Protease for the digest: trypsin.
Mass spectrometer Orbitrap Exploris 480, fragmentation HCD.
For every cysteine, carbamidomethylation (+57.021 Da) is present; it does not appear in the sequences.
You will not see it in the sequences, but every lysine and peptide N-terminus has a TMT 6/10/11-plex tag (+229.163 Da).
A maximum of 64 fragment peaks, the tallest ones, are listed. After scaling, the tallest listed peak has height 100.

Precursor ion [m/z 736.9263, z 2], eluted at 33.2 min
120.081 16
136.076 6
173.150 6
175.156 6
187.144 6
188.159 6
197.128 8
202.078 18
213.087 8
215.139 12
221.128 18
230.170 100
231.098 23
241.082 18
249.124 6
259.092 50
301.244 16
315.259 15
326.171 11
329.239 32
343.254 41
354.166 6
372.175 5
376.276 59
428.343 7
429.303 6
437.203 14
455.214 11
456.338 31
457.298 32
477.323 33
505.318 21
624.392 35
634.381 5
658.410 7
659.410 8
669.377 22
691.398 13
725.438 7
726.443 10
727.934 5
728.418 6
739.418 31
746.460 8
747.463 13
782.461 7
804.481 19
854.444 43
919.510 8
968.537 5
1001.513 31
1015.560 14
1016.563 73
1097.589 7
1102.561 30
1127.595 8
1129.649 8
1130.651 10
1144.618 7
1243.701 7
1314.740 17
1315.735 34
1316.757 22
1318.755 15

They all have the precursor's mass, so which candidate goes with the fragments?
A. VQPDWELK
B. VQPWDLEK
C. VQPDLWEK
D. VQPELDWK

Option C.

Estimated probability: 0.99
Matched peaks: 230.170 tag ion | 301.244 a1 | 326.171 int. PDL | 329.239 b1 | 376.276 y1 | 429.303 a2 | 457.298 b2 | 505.318 y2 | 669.377 b4 | 691.398 y3 | 728.418 prec-NH3^2 | 782.461 b5 | 804.481 y4 | 919.510 y5 | 968.537 b6 | 1016.563 y6 | 1097.589 b7 | 1127.595 y7-NH3 | 1144.618 y7